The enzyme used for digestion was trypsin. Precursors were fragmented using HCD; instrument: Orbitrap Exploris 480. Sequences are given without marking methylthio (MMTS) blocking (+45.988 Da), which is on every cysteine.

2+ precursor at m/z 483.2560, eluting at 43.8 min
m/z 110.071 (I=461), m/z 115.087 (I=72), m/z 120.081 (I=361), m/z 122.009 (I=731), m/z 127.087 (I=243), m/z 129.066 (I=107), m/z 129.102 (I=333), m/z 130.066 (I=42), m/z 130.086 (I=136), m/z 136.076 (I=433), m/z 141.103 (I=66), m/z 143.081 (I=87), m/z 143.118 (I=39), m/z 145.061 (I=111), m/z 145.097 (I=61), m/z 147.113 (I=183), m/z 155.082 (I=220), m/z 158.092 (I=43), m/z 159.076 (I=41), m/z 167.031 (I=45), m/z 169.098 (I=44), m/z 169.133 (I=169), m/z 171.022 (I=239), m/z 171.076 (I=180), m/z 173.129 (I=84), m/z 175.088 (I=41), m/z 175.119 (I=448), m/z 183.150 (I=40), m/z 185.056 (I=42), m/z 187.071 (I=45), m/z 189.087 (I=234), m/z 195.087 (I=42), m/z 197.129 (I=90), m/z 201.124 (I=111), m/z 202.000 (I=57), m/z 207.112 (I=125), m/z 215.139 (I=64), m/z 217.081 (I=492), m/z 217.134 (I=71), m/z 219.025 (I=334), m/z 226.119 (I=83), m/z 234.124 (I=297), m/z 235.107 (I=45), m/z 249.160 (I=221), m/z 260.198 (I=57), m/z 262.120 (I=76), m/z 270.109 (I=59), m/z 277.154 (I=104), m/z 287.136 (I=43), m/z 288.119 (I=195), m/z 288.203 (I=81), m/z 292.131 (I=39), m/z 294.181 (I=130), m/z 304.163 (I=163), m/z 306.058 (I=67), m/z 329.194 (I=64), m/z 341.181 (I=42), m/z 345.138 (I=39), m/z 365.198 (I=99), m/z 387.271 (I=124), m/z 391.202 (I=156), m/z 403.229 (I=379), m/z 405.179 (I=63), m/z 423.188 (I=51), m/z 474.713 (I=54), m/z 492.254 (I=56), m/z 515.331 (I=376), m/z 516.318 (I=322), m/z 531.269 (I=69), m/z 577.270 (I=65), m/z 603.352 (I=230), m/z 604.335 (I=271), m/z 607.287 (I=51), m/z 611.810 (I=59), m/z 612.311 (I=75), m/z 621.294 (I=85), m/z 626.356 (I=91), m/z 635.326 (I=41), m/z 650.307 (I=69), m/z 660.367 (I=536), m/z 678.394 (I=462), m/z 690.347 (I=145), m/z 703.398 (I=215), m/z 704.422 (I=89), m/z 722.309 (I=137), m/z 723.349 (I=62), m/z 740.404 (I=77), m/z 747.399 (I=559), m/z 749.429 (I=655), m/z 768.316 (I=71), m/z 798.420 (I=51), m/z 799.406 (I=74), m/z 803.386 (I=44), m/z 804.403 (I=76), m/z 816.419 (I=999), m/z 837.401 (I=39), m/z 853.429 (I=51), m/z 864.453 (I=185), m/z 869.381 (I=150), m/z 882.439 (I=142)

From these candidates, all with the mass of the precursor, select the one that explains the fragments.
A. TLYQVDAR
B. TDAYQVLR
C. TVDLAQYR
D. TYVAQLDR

Choice B, TDAYQVLR. Matched fragment ions of the b and y series: 3 for A, 9 for B, 3 for C and 3 for D.

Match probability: 0.99
Fragment assignments: 136.076 is immonium Y, 158.092 is y1-NH3, 175.119 is y1, 189.087 is a2, 217.081 is b2, 270.109 is b3-H2O, 288.119 is b3, 288.203 is y2, 387.271 is y3, 515.331 is y4, 678.394 is y5, 749.429 is y6, 864.453 is y7